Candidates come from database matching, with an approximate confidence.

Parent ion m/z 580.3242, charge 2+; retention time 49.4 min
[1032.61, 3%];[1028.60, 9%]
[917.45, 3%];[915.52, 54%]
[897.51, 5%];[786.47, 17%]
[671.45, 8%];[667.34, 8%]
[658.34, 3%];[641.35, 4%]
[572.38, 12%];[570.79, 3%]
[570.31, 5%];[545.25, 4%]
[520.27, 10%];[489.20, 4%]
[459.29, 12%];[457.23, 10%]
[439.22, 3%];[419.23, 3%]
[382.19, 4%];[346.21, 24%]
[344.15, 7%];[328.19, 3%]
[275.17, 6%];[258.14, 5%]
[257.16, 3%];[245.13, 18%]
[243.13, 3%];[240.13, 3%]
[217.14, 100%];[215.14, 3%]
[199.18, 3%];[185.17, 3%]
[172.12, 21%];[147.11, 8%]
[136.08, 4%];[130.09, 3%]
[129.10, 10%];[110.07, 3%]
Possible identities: {"MIEDVLIAQK": 0.99}
Molecular formula: C51H90N12O16S; Calculated mass: 1158.6318 Da; Precursor error: +1.7 ppm; Bonds covered: 9 of 9; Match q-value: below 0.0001; Protein match: Peptide chain release factor 2 (prfB, A0AA86DXC6); Order taken from the database: none
Peak assignments: y1-H2O 129.10, y1-NH3 130.09, y1 147.11, int(IE-CO) 215.14, a2 217.14, int(IE) 243.13, b2 245.13, y2-H2O 257.16, y2-NH3 258.14, y2 275.17, int(DVL) 328.19, int(EDV) 344.15, y3 346.21, int(IEDV) 457.23, y4 459.29, b4 489.20, y5 572.38, y6 671.45, y7 786.47, y8-H2O 897.51, y8 915.52, y9 1028.60

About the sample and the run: The study's record names Sulfurospirillum multivorans and Sulfurospirillum cavolei NBRC 109482. Experimental condition: material: cells; extract: crude extract, short SDS gel cleanup. Proteolytic enzyme: trypsin. Instrument used: Orbitrap Fusion. Fragmentation used: HCD.